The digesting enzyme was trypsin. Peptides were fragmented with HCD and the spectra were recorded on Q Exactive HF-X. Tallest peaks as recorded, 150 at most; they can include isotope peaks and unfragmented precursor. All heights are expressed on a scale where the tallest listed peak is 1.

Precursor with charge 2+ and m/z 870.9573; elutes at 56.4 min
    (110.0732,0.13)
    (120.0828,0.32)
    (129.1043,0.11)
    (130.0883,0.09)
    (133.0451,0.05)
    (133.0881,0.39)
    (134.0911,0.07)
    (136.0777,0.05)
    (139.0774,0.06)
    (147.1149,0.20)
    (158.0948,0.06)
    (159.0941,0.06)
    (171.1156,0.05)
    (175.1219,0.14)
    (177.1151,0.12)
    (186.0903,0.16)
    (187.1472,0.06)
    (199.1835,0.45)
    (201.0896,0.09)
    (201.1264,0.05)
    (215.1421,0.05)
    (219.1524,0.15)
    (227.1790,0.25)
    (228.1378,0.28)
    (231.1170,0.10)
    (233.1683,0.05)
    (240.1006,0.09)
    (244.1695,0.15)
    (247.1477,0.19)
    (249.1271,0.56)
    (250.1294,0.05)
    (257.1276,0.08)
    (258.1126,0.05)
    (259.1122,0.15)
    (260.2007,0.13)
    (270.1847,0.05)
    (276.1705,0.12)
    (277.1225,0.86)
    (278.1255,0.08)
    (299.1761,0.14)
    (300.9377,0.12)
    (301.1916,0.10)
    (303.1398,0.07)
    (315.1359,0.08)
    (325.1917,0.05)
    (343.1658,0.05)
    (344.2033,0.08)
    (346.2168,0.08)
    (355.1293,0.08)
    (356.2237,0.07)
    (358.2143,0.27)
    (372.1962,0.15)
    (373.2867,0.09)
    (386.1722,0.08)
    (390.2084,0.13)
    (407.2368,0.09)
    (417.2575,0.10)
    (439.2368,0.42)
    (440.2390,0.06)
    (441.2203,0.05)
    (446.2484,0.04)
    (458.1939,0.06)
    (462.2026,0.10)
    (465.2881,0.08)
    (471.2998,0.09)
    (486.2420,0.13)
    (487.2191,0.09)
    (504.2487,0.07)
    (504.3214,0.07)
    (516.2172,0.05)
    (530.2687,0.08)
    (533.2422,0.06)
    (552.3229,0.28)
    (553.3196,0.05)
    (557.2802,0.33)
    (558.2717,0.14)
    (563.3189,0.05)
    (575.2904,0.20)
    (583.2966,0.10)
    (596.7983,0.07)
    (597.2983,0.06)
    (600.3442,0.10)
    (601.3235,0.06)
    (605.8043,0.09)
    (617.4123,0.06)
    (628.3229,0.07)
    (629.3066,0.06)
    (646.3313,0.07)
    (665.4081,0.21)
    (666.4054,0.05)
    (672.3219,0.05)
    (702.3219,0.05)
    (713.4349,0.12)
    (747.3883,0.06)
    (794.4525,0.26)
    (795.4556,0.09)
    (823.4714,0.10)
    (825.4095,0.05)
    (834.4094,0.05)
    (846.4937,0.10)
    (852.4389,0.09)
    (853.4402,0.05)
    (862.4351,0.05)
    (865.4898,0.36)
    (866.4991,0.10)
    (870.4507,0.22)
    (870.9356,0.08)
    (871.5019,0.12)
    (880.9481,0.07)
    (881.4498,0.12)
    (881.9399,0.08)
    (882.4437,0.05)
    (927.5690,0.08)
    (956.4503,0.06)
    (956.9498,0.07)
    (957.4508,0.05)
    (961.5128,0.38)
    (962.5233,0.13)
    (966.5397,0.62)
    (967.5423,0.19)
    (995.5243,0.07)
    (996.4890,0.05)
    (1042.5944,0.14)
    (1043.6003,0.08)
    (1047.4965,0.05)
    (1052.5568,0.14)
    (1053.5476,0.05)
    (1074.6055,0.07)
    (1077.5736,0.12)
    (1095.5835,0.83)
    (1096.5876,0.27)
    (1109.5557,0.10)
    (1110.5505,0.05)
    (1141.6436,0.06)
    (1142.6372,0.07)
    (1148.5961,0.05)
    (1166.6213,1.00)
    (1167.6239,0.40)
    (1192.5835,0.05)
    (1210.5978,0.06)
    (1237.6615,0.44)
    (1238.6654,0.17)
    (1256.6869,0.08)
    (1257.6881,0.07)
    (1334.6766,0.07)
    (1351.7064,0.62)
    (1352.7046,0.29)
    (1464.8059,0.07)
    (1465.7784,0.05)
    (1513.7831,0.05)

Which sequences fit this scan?
EFINAAETAEIIYTR 99%

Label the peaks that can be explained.
Imm-F at 120.0828, Imm-Y at 136.0777, y1-NH3 at 158.0948, y1 at 175.1219, int. NA at 186.0903, int. II-CO at 199.1835, int. AE at 201.0896, int. II at 227.1790, int. IN at 228.1378, a2 at 249.1271, a2 isotope at 250.1294, int. NAA at 257.1276, b2-H2O at 259.1122, y2 at 276.1705, b2 at 277.1225, b2 isotope at 278.1255, int. INA at 299.1761, int. EII at 356.2237, b3-H2O at 372.1962, int. NAAE at 386.1722, b3 at 390.2084, y3 at 439.2368, y3 isotope at 440.2390, int. FINA at 446.2484, b4-H2O at 486.2420, b4 at 504.2487, y4 at 552.3229, b5-H2O at 557.2802, b5 at 575.2904, b6-H2O at 628.3229, b6-NH3 at 629.3066, b6 at 646.3313, y5 at 665.4081, y5 isotope at 666.4054, y6 at 794.4525, y6 isotope at 795.4556, y7 at 865.4898, y7 isotope at 866.4991, y8 at 966.5397, y8 isotope at 967.5423, y9-H2O at 1077.5736, y9 at 1095.5835, y9 isotope at 1096.5876, y10 at 1166.6213, y10 isotope at 1167.6239, y11 at 1237.6615, y11 isotope at 1238.6654, y12-NH3 at 1334.6766, y12 at 1351.7064, y12 isotope at 1352.7046

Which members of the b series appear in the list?
b2, b3, b4, b5 and b6.